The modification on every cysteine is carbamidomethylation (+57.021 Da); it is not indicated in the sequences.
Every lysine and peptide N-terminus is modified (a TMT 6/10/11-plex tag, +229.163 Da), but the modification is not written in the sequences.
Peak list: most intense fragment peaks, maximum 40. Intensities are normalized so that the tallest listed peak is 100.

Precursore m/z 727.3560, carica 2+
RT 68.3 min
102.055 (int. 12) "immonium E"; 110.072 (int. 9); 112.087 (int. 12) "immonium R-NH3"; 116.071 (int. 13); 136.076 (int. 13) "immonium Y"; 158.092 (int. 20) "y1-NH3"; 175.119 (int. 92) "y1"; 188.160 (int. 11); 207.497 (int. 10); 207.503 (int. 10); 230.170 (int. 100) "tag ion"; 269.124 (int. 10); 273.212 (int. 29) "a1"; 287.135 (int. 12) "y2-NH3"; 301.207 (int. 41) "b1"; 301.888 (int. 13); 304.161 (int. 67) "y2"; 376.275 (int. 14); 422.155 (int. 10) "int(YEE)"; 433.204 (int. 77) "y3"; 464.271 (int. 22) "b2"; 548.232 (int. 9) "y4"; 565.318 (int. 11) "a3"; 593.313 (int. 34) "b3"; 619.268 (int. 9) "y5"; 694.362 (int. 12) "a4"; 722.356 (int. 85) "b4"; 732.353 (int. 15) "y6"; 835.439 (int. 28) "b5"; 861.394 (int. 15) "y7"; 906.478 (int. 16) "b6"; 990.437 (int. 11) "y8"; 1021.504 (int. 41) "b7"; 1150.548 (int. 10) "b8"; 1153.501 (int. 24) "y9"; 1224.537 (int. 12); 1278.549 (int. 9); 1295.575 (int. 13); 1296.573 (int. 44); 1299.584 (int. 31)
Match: AYEEIADEER
Chance of being right: 99%
Mods: only the fixed ones; Formula: C59[13C]4H97N14[15N]O24; Share of listed intensity explained: 80%; Bonds covered: 9 of 9; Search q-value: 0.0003; Protein: Myomesin 2 (Myom2, Q14BI5); Species: Mus musculus; Precursor neutral mass: 1452.697 Da; Order taken from the database: none

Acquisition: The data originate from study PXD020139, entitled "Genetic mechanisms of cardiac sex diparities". Sampled organism(s): Mus musculus. Conditions of this sample: material: heart; mixed conditions: sexes and strains or genotypes in one TMT set; fraction: 3. The protein sample was treated with trypsin for digestion. Fragmentation: HCD; instrument: Q Exactive HF.